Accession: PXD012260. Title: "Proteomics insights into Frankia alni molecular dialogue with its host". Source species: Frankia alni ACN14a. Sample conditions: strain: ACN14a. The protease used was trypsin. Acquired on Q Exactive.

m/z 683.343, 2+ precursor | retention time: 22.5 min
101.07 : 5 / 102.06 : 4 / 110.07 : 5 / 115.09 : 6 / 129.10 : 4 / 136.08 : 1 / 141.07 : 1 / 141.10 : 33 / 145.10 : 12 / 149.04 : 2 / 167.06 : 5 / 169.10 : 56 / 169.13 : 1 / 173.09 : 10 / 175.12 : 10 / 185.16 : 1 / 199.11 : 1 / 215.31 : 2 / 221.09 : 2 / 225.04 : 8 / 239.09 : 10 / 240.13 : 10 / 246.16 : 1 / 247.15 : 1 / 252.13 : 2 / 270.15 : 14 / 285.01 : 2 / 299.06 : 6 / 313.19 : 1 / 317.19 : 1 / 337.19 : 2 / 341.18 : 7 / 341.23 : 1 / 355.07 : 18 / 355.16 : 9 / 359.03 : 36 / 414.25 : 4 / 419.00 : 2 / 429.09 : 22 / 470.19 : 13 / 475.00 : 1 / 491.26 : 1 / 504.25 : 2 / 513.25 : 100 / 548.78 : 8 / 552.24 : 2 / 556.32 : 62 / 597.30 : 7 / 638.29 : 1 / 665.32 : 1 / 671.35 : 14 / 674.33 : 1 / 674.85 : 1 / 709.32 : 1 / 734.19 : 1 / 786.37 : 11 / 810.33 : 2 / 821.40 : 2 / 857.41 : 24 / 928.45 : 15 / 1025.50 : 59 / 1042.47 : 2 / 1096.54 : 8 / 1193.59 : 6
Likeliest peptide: TAPAPAADDPAAAAR
ID confidence: 99%
Molecular formula: C57H92N18O21; Matched intensity: 75%; Bond coverage: 11 of 14; Order not fixed by the main ion series: T1-A2, P10-A12
Ion assignments:
int(AP-CO): 141.10
a2+: 145.10
int(AP): 169.10
b2+: 173.09
y1+: 175.12
int(APA): 240.13
y2+: 246.16
b3-H2O+: 252.13
b3+: 270.15
a4+: 313.19
y3+: 317.19
int(APAP): 337.19
b4+: 341.18
int(PAAD): 355.16
int(PAADD): 470.19
b6-H2O+: 491.26
y11-H2O++: 504.25
y11++: 513.25
y12++: 548.78
y6+: 556.32
y13++: 597.30
y7+: 671.35
p-H2O++: 674.33
y8+: 786.37
y9+: 857.41
y10+: 928.45
y11+: 1025.50
y12+: 1096.54
y13+: 1193.59